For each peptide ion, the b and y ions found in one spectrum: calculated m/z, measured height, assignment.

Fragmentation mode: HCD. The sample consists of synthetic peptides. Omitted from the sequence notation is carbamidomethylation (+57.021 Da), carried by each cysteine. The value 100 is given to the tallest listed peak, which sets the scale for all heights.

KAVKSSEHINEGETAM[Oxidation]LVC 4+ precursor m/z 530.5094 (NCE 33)
```
179.048 100 "y1";
200.139 1 "b2";
201.127 1 "b6(3+)";
214.155 1 "b4(2+)";
278.117 9 "y2";
299.208 2 "b3";
365.537 1 "b10(3+)";
391.201 1 "y3";
408.551 1 "b11(3+)";
427.303 1 "b4";
427.558 1 "b12(3+)";
434.238 3 "b8(2+)";
470.572 2 "b13(3+)";
490.780 2 "b9(2+)";
504.255 5 "b14(3+)";
527.934 1 "b15(3+)";
547.801 2 "b10(2+)";
576.946 1 "b16(3+)";
612.323 3 "b11(2+)";
640.833 3 "b12(2+)";
705.355 10 "b13(2+)";
755.878 11 "b14(2+)";
791.397 23 "b15(2+)";
864.915 11 "b16(2+)";
867.468 1 "b8";
921.457 1 "b17(2+)";
980.552 1 "b9"
```

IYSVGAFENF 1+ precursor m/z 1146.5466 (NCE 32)
```
166.086 25 "y1";
277.155 74 "b2";
280.129 100 "y2";
364.187 78 "b3";
409.172 23 "y3";
556.240 63 "y4";
591.314 28 "b6";
783.367 18 "y7"
```

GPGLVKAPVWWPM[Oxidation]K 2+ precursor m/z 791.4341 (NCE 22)
```
147.113 12 "y1";
325.187 22 "b4";
391.201 100 "y3";
424.255 37 "b5";
552.350 9 "b6";
577.280 20 "y4";
623.388 33 "b7";
763.360 47 "y5";
959.481 41 "y7";
1005.588 22 "b10";
1030.518 31 "y8";
1191.667 77 "b11";
1257.681 8 "y10"
```

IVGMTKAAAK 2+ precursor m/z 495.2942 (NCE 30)
```
147.113 34 "y1";
213.160 26 "b2";
218.150 8 "y2";
270.181 8 "b3";
360.224 8 "y4";
389.218 20 "y8(2+)";
422.241 5 "b9(2+)";
438.752 32 "y9(2+)";
589.367 12 "y6";
720.407 5 "y7";
777.429 100 "y8";
876.497 19 "y9"
```